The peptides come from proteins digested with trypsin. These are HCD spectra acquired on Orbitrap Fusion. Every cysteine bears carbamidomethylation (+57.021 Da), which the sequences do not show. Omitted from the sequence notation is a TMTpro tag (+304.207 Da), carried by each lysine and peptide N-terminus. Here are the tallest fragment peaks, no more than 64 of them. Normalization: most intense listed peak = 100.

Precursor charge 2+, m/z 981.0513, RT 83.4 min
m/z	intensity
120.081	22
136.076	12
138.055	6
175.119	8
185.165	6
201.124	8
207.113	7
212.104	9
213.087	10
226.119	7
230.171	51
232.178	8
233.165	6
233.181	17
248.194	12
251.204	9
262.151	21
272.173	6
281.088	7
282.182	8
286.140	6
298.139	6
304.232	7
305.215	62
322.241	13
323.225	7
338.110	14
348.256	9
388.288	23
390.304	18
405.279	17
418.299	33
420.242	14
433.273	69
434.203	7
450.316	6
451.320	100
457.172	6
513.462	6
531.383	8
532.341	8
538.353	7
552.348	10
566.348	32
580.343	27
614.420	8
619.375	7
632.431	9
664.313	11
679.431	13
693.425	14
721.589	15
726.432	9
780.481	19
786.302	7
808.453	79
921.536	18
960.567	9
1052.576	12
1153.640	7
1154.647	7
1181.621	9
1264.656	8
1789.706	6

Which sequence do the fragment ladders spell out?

Precursor neutral mass is 1960.088 Da (m/z 981.0513, charge state 2+).

y ions in order from the C-terminus, measured from water plus a proton (19.018):
y1 451.320: +432.302 = K(+304.21)
y2 566.348: +115.028 = D
y3 679.431: +113.083 = L/I
y4 780.481: +101.050 = T
y? 1153.640: +373.159 = a gap, not read here
Between the last y ion and the whole peptide (MH+): 807.46 = a gap, not read here

Stepping through the b ions from the N-terminus, beginning from a proton (1.007):
b1 433.273: +432.266 = Q with the terminal +304.21
b2 580.343: +147.070 = F
b3 693.425: +113.082 = L/I
b4 808.453: +115.028 = D
b5 921.536: +113.083 = L/I
b6 1052.576: +131.040 = M
b7 1181.621: +129.045 = E

Peptide: QFLDLMETIDK | calculated mass: 1960.084 Da. Note that the steps do not separate L from I.

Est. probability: 99%
Peaks accounted for: 120.081: F immonium | 305.215: whole tag | 405.279: a1 | 433.273: b1 | 451.320: y1 | 552.348: a2 | 566.348: y2 | 580.343: b2 | 679.431: y3 | 693.425: b3 | 780.481: y4 | 808.453: b4 | 921.536: b5 | 1052.576: b6 | 1153.640: y7 | 1154.647: y7 13C | 1181.621: b7 | 1264.656: b8-H2O